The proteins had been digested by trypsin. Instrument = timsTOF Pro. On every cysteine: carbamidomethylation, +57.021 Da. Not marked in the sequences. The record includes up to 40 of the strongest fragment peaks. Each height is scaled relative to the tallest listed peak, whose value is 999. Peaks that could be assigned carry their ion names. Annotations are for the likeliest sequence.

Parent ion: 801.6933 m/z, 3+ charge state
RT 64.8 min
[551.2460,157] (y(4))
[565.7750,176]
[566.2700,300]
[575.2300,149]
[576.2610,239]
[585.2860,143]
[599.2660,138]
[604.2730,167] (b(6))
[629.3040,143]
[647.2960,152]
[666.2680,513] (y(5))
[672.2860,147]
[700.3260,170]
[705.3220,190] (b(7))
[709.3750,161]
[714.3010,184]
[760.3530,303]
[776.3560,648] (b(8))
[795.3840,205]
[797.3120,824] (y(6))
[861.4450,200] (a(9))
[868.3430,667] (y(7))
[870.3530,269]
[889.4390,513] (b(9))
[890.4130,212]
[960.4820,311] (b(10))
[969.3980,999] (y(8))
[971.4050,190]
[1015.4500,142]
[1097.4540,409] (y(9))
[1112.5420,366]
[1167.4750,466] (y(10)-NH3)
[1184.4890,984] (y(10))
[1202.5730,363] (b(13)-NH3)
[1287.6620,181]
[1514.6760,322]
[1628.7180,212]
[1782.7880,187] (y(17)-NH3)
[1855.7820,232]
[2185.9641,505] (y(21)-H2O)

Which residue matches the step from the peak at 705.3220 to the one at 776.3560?
For a gap of 71.0340, the match is alanine (A), with residue mass 71.0371.

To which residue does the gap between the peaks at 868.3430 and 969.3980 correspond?
Spacing 101.0550 -> threonine (T), residue mass 101.0477.

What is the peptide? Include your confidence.
1. AQGEAFTALATSASQTAMDEM[Oxidation]QK 99%